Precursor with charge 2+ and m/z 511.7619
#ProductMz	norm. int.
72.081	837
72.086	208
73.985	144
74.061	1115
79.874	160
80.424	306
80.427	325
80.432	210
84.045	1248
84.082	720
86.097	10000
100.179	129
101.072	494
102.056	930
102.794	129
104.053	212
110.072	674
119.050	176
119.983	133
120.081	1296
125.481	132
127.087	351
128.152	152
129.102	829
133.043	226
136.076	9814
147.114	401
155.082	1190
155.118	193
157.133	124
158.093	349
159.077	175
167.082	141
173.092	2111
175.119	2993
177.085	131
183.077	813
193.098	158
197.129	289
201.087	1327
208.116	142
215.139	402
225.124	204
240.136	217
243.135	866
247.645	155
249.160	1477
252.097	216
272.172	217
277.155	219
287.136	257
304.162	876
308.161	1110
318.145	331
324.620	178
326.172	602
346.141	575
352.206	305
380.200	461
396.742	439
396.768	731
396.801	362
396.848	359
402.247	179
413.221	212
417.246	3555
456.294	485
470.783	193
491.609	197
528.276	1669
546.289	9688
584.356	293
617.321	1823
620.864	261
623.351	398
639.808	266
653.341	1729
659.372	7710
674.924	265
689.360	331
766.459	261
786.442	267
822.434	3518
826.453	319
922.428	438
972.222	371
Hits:
  EAYLEIER, 0.99
PTMs: none | Molecular formula: C45H71N11O16 | Theoretical neutral mass: 1021.5080 Da | Intensity explained: 70% | Bonds covered: 6 of 7 | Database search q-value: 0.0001 | Protein match: NADH dehydrogenase [ubiquinone] 1 beta subcomplex subunit 11, mitochondrial (G4LZR0) | Protein positions: 124-131 | Protein's organism: Schistosoma mansoni | Measured neutral mass: 1021.509 Da
Explained peaks: 86.10 Imm-L/I, 136.08 Imm-Y, 546.29 y_4, 659.37 y_5, 417.25 y_3, 822.43 y_6, 175.12 y_1, 173.09 a_2, 528.28 y_4-H2O, 249.16 int. YL-CO, 201.09 b_2, 84.05 Imm-E-H2O, 102.06 a_1, 304.16 y_2, 243.14 int. LE, 183.08 b_2-H2O, 346.14 b_3-H2O, 215.14 int. LE-CO, 158.09 y_1-NH3, 287.14 y_2-NH3, 277.16 int. YL, 225.12 int. LE-H2O

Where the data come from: The sample was taken from Schistosoma mansoni. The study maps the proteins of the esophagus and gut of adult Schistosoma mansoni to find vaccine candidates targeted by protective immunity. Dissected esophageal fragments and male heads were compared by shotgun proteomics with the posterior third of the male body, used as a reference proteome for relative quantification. Conditions of this sample: material: esophageal fragment; time: adult, 45 days after mouse infection. The protease here was trypsin.